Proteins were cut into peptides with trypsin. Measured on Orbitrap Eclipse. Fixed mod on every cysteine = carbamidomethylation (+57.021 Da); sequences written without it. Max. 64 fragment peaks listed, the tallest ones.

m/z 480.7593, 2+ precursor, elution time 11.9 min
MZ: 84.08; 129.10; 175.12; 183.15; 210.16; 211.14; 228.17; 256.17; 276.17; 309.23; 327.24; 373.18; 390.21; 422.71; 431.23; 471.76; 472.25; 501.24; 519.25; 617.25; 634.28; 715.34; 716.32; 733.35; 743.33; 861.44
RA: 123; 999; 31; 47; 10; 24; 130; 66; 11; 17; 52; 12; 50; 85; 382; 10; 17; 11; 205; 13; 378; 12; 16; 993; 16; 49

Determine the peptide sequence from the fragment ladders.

Neutral mass 959.504 Da (precursor m/z 480.7593, 2+).

y-ion ladder, read starting at the C-terminus, from H2O plus a proton (19.018):
y1 175.12: +156.10 = R
y2 276.17: +101.05 = T
y3 390.21: +114.04 = N
y4 519.25: +129.04 = E
y5 634.28: +115.03 = D
y6 733.35: +99.07 = V
y7 861.44: +128.09 = K
The whole peptide (MH+) lies 99.07 above the last y ion, matching V

In the b series, reading runs from the N-terminus and begins at a proton (1.007):
b2 228.17: +227.16 = a gap that could be K + V
b3 327.24: +99.07 = V

The spectrum is assigned to VKVDENTR, calculated mass 959.504 Da.

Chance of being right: 0.99
What each peak is: 84.08 imm. K-17, 175.12 y_1, 210.16 b_2-18, 211.14 b_2-17, 228.17 b_2, 276.17 y_2, 309.23 b_3-18, 327.24 b_3, 373.18 y_3-17, 390.21 y_3, 422.71 y_7-17^2, 431.23 y_7^2, 471.76 prec-18^2, 472.25 prec-17^2, 501.24 y_4-18, 519.25 y_4, 617.25 y_5-17, 634.28 y_5, 715.34 y_6-18, 716.32 y_6-17, 733.35 y_6, 861.44 y_7